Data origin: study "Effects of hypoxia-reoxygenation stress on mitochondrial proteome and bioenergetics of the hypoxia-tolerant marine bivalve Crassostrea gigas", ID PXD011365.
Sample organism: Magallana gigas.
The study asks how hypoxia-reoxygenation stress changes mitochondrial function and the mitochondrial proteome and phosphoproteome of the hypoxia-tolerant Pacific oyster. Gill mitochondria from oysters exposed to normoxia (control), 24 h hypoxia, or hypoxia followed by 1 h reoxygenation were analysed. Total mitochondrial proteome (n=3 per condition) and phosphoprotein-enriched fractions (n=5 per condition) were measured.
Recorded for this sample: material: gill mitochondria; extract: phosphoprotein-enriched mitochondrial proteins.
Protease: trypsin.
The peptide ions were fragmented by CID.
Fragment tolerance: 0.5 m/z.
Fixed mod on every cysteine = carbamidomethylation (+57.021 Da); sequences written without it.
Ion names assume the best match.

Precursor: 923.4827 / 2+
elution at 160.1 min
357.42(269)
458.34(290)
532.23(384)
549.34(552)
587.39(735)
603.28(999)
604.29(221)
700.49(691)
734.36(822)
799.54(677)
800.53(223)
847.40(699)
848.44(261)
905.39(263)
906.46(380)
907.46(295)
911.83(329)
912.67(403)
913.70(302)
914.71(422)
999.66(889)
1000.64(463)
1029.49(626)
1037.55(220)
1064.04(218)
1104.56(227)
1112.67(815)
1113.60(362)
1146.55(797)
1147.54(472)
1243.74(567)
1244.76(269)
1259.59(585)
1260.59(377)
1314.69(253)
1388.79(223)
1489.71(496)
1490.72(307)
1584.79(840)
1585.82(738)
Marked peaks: 357.42 is y(3) +LPK; 458.34 is y(4) +T; 587.39 is y(5) +E; 700.49 is y(6) +L; 799.54 is y(7) +V; 912.67 is y(8) +L; 999.66 is y(9) +S; 1112.67 is y(10) +L; 1243.74 is y(11) +M; 1314.69 is y(12) +A; 532.23 is b(5); 603.28 is b(6) +A; 734.36 is b(7) +M; 847.40 is b(8) +L; 1146.55 is b(11) +SLV; 1259.59 is b(12) +L; 1388.79 is b(13) +E; 1489.71 is b(14) +T; 1029.49 is b(10)-18; 914.71 is prec-18^2+; 604.29 is b(6) M+1; 800.53 is y(7) M+1; 848.44 is b(8) M+1; 913.70 is y(8) M+1; 1000.64 is y(9) M+1; 1113.60 is y(10) M+1; 1147.54 is b(11) M+1; 1244.76 is y(11) M+1; 1260.59 is b(12) M+1; 1490.72 is b(14) M+1
Putative peptide: [-17.0265]-QYGEAAMLSLVLETLPK [confident]
Modified residues: cyclisation to pyroglutamate on the N-terminus | Precursor mass error: -4.6 ppm | Share of listed intensity explained: 79% | Backbone bonds with an ion: 10 of 16 | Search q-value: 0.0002 | Neutral mass: 1844.951 Da